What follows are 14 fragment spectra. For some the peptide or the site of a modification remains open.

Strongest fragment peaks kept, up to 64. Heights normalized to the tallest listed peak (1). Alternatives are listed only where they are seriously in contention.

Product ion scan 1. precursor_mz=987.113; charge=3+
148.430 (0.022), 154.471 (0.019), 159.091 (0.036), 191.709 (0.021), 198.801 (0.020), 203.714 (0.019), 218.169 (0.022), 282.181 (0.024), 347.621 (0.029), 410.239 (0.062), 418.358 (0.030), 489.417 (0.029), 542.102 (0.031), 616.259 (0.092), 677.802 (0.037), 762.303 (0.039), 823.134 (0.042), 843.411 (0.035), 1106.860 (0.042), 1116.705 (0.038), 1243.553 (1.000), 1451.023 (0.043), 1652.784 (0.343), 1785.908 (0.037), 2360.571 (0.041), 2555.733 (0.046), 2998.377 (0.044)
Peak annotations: 1243.553 is y11, 1652.784 is y15, 762.303 is b8, 677.802 is y12-NH3^2+, 282.181 is int(PAL), 410.239 is int(PALQ), 159.091 is Imm-W
Best match: GSTGWDSASAASQTPALQPGSEHMNSWAK
P(correct): 0.60

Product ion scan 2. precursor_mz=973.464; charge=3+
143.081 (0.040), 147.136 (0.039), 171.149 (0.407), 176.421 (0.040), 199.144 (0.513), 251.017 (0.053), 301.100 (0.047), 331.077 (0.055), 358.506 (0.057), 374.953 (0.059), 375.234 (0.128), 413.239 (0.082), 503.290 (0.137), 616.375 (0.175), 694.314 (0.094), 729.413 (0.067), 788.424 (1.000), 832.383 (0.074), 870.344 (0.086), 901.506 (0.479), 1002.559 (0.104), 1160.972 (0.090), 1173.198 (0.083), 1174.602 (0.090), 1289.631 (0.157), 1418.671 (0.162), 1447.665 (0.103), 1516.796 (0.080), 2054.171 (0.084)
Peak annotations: 375.234 is y3 +VTR, 503.290 is y4 +Q, 616.375 is y5 +I, 788.424 is y7 +GD, 901.506 is y8 +L, 1002.559 is y9 +T, 1174.602 is y11 +DG, 1289.631 is y12 +D, 1418.671 is y13 +E, 199.144 is b2 +VV, 413.239 is b4 +VD, 694.314 is b13^2+, 171.149 is a2
Best match: VVVDSEEKEEGDALEDDGTLGDIQVTR
P(correct): 0.90
Explained intensity: 77%; Taxon: Mus musculus

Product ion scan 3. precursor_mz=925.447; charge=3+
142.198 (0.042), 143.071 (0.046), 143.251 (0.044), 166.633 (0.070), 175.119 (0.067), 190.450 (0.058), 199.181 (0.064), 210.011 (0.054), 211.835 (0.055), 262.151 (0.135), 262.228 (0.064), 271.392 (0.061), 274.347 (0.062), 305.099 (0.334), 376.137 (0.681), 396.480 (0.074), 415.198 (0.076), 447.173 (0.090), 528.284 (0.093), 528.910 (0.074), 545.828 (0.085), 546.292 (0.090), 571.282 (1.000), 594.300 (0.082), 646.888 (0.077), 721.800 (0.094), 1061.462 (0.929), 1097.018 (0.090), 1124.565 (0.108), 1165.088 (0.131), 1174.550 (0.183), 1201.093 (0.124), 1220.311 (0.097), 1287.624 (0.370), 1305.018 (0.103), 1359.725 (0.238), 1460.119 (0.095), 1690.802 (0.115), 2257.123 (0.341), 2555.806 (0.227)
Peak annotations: 175.119 is y1 +R, 262.151 is y2 +S, 571.282 is y5 +PPD, 1124.565 is y10, 2257.123 is y21, 305.099 is b2 +[+42.0106]-MM, 376.137 is b3 +A, 447.173 is b4 +A
Best match: [+42.0106]-MMAAAPIQQNGTHTGVPIDLDPPDSR
P(correct): 0.90
Explained intensity: 40%; Taxon: Mus musculus

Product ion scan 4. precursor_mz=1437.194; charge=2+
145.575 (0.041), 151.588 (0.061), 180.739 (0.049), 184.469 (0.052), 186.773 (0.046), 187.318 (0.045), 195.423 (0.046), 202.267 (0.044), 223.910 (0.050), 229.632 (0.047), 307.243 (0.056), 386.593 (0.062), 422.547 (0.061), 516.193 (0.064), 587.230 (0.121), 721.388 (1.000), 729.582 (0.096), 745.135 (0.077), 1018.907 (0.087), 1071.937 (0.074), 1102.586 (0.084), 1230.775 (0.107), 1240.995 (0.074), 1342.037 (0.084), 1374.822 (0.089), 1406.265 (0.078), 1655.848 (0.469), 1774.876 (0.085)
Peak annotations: 721.388 is y7, 1102.586 is y12, 1655.848 is y18, 516.193 is b5, 587.230 is b6 +A
Best match: [+42.0106]-SEAGEATTGGTTLPQAAADAPAAAPPDPAPK
P(correct): 0.60

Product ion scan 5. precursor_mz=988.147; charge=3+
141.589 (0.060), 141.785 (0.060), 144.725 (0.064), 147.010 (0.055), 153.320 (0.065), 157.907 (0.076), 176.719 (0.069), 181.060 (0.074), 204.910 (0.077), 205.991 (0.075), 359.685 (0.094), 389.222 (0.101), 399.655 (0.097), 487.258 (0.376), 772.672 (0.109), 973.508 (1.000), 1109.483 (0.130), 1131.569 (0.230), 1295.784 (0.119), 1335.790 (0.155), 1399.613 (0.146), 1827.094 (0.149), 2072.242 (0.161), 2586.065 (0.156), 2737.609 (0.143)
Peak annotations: 973.508 is y9, 487.258 is y9^2+, 1131.569 is b10
Best match: LLPNGDYLNMSPSEAGTAGTPPDFSAALR
P(correct): 0.60

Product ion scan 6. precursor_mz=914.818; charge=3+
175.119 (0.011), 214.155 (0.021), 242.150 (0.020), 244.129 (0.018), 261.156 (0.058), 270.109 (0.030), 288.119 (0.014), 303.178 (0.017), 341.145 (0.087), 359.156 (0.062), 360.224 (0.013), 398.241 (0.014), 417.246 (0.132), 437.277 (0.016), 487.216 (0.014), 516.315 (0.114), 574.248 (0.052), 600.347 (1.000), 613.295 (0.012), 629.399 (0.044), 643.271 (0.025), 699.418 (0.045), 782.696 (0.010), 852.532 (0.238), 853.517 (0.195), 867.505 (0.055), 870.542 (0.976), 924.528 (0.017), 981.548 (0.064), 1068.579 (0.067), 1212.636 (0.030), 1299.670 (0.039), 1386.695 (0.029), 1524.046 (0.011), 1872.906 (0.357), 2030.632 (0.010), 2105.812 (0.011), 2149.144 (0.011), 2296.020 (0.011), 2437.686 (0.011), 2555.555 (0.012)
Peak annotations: nothing assigned
Best match: unidentified

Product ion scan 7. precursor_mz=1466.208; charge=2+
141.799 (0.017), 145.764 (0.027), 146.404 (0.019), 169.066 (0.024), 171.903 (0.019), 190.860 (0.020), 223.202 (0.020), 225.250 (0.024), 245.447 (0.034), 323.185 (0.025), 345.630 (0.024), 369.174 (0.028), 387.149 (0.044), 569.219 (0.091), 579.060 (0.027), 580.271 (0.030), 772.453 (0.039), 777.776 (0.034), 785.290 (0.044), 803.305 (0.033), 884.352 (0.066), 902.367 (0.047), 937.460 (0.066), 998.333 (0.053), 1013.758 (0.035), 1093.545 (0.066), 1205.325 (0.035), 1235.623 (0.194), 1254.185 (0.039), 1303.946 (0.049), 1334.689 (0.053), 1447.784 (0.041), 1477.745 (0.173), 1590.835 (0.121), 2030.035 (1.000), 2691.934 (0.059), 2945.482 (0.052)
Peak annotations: 772.453 is y8, 1477.745 is y14, 1590.835 is y15 +L, 2030.035 is y19, 803.305 is b8, 902.367 is b9 +V, 569.219 is b6-H2O, 785.290 is b8-H2O, 884.352 is b9-H2O, 387.149 is int(VGDD)
Best match: EAVGDDESVPENVLNFDDLTADALAALK
P(correct): 0.60

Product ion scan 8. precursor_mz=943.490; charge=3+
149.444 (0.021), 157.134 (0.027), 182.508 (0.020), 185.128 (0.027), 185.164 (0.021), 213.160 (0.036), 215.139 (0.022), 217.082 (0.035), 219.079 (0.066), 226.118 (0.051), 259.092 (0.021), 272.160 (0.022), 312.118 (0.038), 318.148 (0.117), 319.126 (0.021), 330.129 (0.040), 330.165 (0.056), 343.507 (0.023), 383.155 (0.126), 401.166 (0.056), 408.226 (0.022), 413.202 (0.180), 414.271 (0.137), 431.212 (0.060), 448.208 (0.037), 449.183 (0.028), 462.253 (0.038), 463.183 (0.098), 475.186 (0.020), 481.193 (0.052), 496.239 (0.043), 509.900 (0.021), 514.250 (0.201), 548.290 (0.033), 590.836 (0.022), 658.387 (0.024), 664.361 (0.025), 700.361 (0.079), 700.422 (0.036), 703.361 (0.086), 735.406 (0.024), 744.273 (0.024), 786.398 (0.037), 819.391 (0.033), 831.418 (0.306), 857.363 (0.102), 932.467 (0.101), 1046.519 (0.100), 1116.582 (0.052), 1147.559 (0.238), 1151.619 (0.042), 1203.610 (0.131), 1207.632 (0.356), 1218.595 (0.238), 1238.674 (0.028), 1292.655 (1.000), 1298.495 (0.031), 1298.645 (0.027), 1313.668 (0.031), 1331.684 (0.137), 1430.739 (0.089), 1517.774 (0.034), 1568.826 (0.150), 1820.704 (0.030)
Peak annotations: 414.271 is y4, 703.361 is y7 +SSD, 831.418 is y9 +GA, 932.467 is y10 +T, 1046.519 is y11 +N, 1147.559 is y12 +T, 1218.595 is y13 +A, 1331.684 is y14 +L, 1430.739 is y15 +V, 259.092 is b2 +EE, 330.129 is b3 +A, 401.166 is b4 +A, 514.250 is b5 +I, 1313.668 is y14-H2O, 312.118 is b3-H2O, 383.155 is b4-H2O, 496.239 is b5-H2O
Best match: EEAAIVQSLTAADVVLATNTGASSDGPLK
P(correct): 0.90
Explained intensity: 37%; Taxon: Mus musculus

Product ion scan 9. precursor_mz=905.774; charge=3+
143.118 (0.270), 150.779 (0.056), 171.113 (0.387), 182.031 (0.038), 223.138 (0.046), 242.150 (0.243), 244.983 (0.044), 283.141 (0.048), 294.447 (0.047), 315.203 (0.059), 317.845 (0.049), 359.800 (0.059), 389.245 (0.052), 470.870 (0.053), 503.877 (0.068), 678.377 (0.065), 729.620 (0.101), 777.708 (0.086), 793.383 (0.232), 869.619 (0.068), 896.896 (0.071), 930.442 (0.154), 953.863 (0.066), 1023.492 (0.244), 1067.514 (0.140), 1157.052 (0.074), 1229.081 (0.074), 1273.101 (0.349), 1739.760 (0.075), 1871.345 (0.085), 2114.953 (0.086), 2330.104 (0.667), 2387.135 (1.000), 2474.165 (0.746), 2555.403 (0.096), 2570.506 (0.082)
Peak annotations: 2330.104 is y23, 2387.135 is y24 +G, 2474.165 is y25 +S, 1273.101 is y26^2+ +A, 171.113 is b2 +GI, 242.150 is b3 +A, 1157.052 is y23-NH3^2+, 1229.081 is y25-NH3^2+, 143.118 is a2
Best match: GIASGPTSSVLGAHTENQASSDSVLSDK
P(correct): 0.60

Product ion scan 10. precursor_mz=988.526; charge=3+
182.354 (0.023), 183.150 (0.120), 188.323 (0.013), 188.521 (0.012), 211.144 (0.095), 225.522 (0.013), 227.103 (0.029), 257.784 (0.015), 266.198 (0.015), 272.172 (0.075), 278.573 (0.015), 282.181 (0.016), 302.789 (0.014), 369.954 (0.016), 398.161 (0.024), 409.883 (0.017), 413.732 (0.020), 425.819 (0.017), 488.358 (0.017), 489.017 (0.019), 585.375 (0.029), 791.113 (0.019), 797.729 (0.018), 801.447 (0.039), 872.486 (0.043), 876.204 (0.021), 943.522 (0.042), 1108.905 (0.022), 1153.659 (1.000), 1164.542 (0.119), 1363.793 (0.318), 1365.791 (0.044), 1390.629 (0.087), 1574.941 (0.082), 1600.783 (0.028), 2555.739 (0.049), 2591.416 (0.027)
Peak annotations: 272.172 is y2 +PR, 585.375 is y5 +TLV, 801.447 is y7 +SE, 872.486 is y8 +A, 943.522 is y9 +A, 1153.659 is y11 +PL, 1363.793 is y13 +PL, 1164.542 is b11, 1390.629 is b13 +PE, 1600.783 is b15 +PL, 183.150 is int(PL-CO), 211.144 is int(PL), 227.103 is int(PE), 282.181 is int(PLA)
Best match: DSLTTTDSSKQPEPLPLPLAASETLVPR
P(correct): 0.90
Explained intensity: 79%; Taxon: Mus musculus

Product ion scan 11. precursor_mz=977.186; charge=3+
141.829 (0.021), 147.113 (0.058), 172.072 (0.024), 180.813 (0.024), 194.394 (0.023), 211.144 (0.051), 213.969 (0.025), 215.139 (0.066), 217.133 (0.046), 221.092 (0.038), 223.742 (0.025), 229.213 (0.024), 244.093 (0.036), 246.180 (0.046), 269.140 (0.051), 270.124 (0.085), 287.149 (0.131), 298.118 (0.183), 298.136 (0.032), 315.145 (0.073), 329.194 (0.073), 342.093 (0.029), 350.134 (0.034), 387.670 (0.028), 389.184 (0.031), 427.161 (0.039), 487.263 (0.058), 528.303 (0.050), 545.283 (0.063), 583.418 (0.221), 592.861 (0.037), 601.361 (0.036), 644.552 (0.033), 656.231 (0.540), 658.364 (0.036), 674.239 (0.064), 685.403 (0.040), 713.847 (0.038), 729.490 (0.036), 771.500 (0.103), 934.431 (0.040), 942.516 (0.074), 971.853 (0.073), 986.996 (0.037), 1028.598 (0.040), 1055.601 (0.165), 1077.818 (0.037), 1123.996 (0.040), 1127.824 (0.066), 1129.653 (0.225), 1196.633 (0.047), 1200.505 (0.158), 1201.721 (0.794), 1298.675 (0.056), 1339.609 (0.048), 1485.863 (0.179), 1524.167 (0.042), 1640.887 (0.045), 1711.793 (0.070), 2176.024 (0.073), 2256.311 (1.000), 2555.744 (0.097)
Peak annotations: 147.113 is y1 +K, 583.418 is y5, 771.500 is y7 +ST, 1201.721 is y11, 601.361 is y11^2+, 1485.863 is y14 +GNL, 2256.311 is y21, 315.145 is b2 +QW, 674.239 is b5 +EDD, 986.996 is b17^2+, 298.118 is b2-NH3, 427.161 is b3-NH3, 656.231 is b5-H2O, 1200.505 is b10-H2O, 713.847 is b12-H2O^2+, 1711.793 is b15-NH3, 287.149 is a2, 172.072 is int(GN), 211.144 is int(LP), 545.283 is int(PPNVH), 658.364 is int(PPNVHI)
Best match: QWEDDPPNVHIIGNLPFSVSTPLIIK
P(correct): 0.90
Explained intensity: 64%; Taxon: Mus musculus

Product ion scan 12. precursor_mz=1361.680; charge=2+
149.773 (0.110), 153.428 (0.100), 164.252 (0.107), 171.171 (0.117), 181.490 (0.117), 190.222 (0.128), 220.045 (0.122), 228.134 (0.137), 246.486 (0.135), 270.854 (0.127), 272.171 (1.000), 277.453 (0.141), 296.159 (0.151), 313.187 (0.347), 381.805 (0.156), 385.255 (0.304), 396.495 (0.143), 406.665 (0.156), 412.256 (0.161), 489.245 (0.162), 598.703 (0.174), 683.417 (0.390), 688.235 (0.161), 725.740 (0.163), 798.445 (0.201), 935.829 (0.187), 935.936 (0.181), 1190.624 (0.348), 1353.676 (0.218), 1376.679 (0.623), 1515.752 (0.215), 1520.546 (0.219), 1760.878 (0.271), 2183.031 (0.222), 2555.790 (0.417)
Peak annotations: 272.171 is y2 +PR, 385.255 is y3 +L, 683.417 is y6 +QVA, 798.445 is y7 +D, 1190.624 is y11, 1376.679 is y13 +AD, 2183.031 is y20, 313.187 is b3 +QAL, 412.256 is b4 +V, 296.159 is b3-NH3, 228.134 is int(VQ)
Best match: QALVQYMEGLNVADYAASDQVALPR
P(correct): 0.90
Explained intensity: 49%

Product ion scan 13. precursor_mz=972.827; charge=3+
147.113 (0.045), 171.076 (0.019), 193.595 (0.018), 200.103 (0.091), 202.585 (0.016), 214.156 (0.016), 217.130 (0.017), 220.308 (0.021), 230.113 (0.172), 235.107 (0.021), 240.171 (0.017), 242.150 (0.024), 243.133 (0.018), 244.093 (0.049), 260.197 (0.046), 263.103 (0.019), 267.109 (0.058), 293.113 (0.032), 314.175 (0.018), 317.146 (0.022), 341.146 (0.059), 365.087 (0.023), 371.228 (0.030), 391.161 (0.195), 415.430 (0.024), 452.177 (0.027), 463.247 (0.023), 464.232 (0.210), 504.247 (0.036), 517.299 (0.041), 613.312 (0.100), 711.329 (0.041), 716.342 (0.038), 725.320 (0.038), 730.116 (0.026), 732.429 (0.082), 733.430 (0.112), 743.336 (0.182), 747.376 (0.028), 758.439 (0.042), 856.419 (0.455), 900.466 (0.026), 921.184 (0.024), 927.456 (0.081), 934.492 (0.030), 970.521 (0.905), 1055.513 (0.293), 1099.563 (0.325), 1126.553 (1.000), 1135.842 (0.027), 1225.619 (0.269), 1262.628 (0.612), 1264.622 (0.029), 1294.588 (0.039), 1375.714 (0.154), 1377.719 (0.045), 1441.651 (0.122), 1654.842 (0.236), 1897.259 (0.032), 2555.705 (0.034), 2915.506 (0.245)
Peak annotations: 147.113 is y1 +K, 260.197 is y2 +L, 517.299 is y4 +QE, 758.439 is y6 +QL, 970.521 is y8 +PD, 1099.563 is y9 +E, 1262.628 is y10 +Y, 1375.714 is y11 +L, 267.109 is b2 +HE, 743.336 is b6, 856.419 is b7 +L, 927.456 is b8 +A, 464.232 is b8^2+, 1055.513 is b9 +Q, 1126.553 is b10 +A, 1225.619 is b11 +V, 613.312 is b11^2+, 1654.842 is b15, 1264.622 is b22^2+, 371.228 is y3-H2O, 725.320 is b6-H2O, 200.103 is int(AQ), 214.156 is int(QL-CO), 230.113 is int(TQ), 242.150 is int(QL), 243.133 is int(EL), 244.093 is int(DQ), 293.113 is int(YE), 317.146 is int(STQ), 341.146 is int(PDQ), 711.329 is int(PDQLQE)
Best match: HELDTFLAQAVSTQLYEPDQLQELK
P(correct): 0.99
Explained intensity: 80%; Taxon: Mus musculus

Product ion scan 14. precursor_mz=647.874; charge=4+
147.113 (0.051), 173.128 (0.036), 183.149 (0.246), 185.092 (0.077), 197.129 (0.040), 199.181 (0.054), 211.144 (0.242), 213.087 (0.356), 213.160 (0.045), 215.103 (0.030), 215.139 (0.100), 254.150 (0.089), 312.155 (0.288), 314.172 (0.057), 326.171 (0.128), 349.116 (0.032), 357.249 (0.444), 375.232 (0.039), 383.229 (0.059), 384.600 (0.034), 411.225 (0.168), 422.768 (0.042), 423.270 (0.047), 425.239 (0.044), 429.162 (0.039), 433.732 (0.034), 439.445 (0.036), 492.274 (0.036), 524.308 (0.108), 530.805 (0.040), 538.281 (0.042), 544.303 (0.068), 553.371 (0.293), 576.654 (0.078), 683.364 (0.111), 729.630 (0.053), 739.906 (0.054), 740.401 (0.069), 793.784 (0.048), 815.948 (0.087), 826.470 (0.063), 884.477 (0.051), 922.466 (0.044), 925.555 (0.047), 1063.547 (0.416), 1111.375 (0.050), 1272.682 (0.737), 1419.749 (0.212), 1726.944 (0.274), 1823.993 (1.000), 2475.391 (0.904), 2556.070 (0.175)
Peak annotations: 147.113 is y1 +K, 357.249 is y3 +PL, 553.371 is y5 +PV, 422.768 is y7^2+ +YK, 530.805 is y9^2+ +TD, 1272.682 is y11 +PD, 1419.749 is y12 +F, 1726.944 is y15 +PPL, 1823.993 is y16 +P, 2475.391 is y22, 211.144 is b2 +LP, 326.171 is b3 +D, 425.239 is b4 +V, 524.308 is b5 +V, 183.149 is a2, 185.092 is int(PD-CO), 197.129 is int(PV), 213.087 is int(PD), 213.160 is int(VL), 215.103 is int(DV), 312.155 is int(PDV), 314.172 is int(DVV), 411.225 is int(PDVV), 429.162 is int(PDTD)
Best match: LPDVVLKPPPLFPDTDYKPVPLK
P(correct): 0.99
Explained intensity: 74%; Taxon: Mus musculus

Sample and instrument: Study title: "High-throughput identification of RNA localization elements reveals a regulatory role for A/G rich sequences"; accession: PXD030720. Sample origin: Mus musculus. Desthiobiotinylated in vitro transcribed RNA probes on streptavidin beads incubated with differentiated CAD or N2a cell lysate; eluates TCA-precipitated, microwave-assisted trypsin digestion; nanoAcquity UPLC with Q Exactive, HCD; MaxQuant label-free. For digestion, trypsin was used. Mass spectrometer: Q Exactive HF. Fragment m/z values are singly charged equivalents where a charge could be assigned, and as recorded otherwise.